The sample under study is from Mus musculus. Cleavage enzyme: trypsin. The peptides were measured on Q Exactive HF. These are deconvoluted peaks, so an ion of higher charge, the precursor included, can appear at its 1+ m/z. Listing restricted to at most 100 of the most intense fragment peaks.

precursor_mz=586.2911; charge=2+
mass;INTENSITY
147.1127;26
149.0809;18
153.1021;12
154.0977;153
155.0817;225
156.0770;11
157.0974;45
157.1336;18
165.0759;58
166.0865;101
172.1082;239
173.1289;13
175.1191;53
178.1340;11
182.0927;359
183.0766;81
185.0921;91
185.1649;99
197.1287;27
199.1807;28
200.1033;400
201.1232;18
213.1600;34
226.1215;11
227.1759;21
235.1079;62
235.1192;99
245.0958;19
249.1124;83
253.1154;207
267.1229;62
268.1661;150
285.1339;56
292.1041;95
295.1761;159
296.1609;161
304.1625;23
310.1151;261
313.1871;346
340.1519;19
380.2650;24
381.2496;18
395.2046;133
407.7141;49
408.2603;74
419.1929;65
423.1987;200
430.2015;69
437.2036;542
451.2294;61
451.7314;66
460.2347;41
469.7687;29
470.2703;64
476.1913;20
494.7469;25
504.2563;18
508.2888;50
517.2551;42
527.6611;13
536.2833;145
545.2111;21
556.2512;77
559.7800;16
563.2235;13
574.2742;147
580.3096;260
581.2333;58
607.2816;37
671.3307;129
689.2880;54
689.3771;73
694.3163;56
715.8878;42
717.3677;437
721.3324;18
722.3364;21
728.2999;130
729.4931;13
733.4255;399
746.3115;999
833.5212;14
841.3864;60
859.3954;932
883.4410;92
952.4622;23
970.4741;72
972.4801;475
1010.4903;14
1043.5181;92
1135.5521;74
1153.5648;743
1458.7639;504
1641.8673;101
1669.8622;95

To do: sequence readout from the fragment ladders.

Neutral mass 1170.568 Da (precursor m/z 586.2911, 2+).

From a start of water plus a proton (19.018), the y ions read from the C-terminal end:
y1 166.0865: +147.0687 = F
y2 253.1154: +87.0289 = S
y3 340.1519: +87.0365 = S
y4 437.2036: +97.0517 = P
y6 689.2880: +252.0844 = possibly D + H
y7 746.3115: +57.0235 = G
y8 859.3954: +113.0839 = L/I
y9 972.4801: +113.0847 = L/I
y10 1043.5181: +71.0380 = A
Gap from the last y ion to MH+: 128.06 = Q

Reading from the N-terminal end, the b series starts at a proton (1.007):
b2 200.1033: +199.0960 = possibly A + Q
b3 313.1871: +113.0838 = L/I

Putting the steps together: QALLG<gap 252.0844>PSSF. This is not a full sequence. Each L may be isoleucine.

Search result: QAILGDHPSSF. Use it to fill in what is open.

- DH: calculated 252.086, observed 252.0844
Peptide mass: 1170.567 Da (calculated).

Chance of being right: 0.99
Matched peaks: y7 at 746.3115 | y8 at 859.3954 | y4 at 437.2036 | y9 at 972.4801 | b7-H2O at 717.3677 | b2 at 200.1033 | b2-H2O at 182.0927 | b3 at 313.1871 | int GDH at 310.1151 | b6-H2O at 580.3096 | a2 at 172.1082 | y2 at 253.1154 | int LGDH at 423.1987 | b3-NH3 at 296.1609 | b3-H2O at 295.1761 | y7-H2O at 728.2999 | y1 at 166.0865 | int HP at 235.1192 | y10 at 1043.5181 | int PS at 185.0921 | b2-NH3 at 183.0766 | y5-H2O at 556.2512 | b4-H2O at 408.2603 | y8++ at 430.2015 | b9-H2O++ M+1 at 451.7314 | y4-H2O at 419.1929 | y2-H2O at 235.1079 | b9-H2O++ at 451.2294 | y8-H2O at 841.3864 | y6 at 689.2880 | b8-H2O++ at 407.7141 | int PS-CO at 157.0974 | b9++ at 460.2347 | int IL-CO at 199.1807 | b10-H2O++ at 494.7469 | int IL at 227.1759 | y3 at 340.1519